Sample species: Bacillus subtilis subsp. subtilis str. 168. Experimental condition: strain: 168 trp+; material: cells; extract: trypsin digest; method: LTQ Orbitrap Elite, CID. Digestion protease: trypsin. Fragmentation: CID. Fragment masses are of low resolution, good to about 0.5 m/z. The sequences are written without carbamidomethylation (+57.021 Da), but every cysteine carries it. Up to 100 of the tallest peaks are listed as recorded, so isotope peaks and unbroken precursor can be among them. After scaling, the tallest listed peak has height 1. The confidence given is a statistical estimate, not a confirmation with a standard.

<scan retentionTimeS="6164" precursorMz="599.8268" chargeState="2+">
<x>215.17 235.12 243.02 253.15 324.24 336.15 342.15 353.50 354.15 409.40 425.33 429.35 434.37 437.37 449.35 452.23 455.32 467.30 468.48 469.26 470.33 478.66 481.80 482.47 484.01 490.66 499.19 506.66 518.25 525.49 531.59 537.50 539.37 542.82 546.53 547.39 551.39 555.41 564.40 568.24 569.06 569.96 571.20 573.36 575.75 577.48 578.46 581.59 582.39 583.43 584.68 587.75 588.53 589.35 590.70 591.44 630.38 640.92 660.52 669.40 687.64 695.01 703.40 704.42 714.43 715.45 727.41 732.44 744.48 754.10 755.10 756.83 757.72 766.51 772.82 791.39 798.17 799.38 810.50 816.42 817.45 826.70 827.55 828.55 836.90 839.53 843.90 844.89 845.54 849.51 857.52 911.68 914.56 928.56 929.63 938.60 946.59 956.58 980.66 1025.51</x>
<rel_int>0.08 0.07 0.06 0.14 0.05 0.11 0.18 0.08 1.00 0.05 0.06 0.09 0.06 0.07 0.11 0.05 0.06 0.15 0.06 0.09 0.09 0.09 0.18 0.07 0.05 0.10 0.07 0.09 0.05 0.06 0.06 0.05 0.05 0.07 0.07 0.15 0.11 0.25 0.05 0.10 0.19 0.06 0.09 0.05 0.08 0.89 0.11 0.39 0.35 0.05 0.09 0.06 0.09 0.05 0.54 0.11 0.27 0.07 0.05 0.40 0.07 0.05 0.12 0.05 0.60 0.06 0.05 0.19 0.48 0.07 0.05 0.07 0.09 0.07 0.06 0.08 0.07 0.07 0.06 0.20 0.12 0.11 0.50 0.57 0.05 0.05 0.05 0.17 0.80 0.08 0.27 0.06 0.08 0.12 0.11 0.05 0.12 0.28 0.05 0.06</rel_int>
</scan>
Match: EIVLNYLTPH
ID confidence: almost certain, 99%
Not ruled out: -
Mods: none
Molecular formula: C56H87N13O16
Calculated monoisotopic mass: 1197.6394 Da
Precursor mass error: -0.3 ppm
Matched intensity: 44%
Cleavages seen: 7 of 9
Protein match: Nitrate reductase alpha chain (narG, P42175)
Location: 1076-1085
Protein's organism: Bacillus subtilis
Neutral mass: 1197.639 Da
Stretches of unproven order: E1-I2, P9-H10
Assigned peaks:
mz,ion
215.17,a2
235.12,y2-H2O
253.15,y2
324.24,b3-H2O
342.15,b3
354.15,y3
429.35,y7++
437.37,b4-H2O
449.35,y4-H2O
455.32,b4
467.30,y4
468.48,y4 isotope
551.39,b5-H2O
590.70,parent-H2O++
630.38,y5
714.43,b6-H2O
727.41,y6-NH3
732.44,b6
744.48,y6
827.55,b7-H2O
839.53,y7-H2O
845.54,b7
857.52,y7
928.56,b8-H2O
938.60,y8-H2O
946.59,b8
956.58,y8